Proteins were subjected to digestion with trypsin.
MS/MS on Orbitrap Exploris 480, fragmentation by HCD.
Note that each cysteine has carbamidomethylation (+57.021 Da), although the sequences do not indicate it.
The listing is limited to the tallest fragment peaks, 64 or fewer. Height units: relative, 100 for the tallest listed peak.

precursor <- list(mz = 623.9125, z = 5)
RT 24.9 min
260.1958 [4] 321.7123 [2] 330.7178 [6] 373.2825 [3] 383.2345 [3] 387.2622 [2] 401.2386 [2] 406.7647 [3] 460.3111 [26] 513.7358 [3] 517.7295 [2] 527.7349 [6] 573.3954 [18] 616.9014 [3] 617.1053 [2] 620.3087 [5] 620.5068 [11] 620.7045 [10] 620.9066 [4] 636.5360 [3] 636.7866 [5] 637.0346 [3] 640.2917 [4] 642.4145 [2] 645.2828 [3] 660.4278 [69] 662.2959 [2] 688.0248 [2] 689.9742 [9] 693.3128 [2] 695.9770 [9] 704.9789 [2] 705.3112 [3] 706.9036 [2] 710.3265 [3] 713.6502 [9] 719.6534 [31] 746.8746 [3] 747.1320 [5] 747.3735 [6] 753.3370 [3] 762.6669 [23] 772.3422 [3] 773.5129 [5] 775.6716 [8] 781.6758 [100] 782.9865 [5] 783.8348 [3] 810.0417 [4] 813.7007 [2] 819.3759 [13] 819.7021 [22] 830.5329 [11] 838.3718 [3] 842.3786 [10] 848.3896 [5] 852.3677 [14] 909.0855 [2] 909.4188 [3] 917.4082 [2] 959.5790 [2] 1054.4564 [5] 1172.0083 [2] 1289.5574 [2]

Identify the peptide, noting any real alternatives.
MSSHHLSHHPCSPAHPPSTAEGLSLSLIK (0.99)

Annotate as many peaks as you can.
ion	m/z
y2	260.1958
y6-H2O^2	321.7123
y6^2	330.7178
y3	373.2825
y7^2	387.2622
int. LSLS	401.2386
y8-H2O^2	406.7647
y4	460.3111
b9^2	527.7349
y5	573.3954
prec-H2O^5	620.3087
prec-NH3^5	620.5068
prec-NH3^5 M+1	620.7045
prec-NH3^5 M+2	620.9066
y6-H2O	642.4145
y6	660.4278
b18^3	662.2959
y20^3	688.0248
b6	693.3128
b19^3	695.9770
y14^2	706.9036
b20^3	719.6534
b21^3	762.6669
y7	773.5129
b22^3	781.6758
b14^2	783.8348
b23^3	819.3759
y8	830.5329
b24^3	848.3896
b15^2	852.3677
b8	917.4082
y9	959.5790
b9	1054.4564
b22^2	1172.0083